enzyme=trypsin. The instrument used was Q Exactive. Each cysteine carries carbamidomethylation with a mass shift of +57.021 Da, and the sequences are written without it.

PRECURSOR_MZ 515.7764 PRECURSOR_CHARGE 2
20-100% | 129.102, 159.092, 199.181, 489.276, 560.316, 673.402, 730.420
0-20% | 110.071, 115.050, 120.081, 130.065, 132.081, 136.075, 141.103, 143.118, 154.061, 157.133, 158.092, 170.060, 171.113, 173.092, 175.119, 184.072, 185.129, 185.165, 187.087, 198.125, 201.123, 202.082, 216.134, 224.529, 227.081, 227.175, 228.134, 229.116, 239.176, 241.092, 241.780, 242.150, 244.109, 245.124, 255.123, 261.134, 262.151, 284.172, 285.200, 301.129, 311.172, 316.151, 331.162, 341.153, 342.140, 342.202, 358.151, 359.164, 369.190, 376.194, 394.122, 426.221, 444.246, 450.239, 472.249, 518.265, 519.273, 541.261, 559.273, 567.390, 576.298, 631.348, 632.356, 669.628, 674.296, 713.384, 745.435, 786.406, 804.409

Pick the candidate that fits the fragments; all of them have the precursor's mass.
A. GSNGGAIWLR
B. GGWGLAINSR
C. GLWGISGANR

GGWGLAINSR, labeled B. b and y ions matched in the spectrum: 1 for A, 10 for B and 2 for C.

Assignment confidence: 99%
Peak assignments:
| m/z | ion |
|---|---|
| 175.119 | y(1) |
| 262.151 | y(2) |
| 376.194 | y(3) |
| 489.276 | y(4) |
| 560.316 | y(5) |
| 673.402 | y(6) |
| 730.420 | y(7) |
| 115.050 | b(2) |
| 301.129 | b(3) |
| 358.151 | b(4) |
| 158.092 | y(1)-NH3 |
| 245.124 | y(2)-NH3 |
| 359.164 | y(3)-NH3 |
| 472.249 | y(4)-NH3 |
| 450.239 | y(8)-NH3++ |
| 143.118 | internal GL-CO |
| 157.133 | internal LA-CO |
| 171.113 | internal GL |
| 184.072 | internal NS-H2O |
| 185.129 | internal LA |
| 202.082 | internal NS |
| 228.134 | internal IN |
| 242.150 | internal GLA |
| 244.109 | internal GW |
| 159.092 | imm(W) |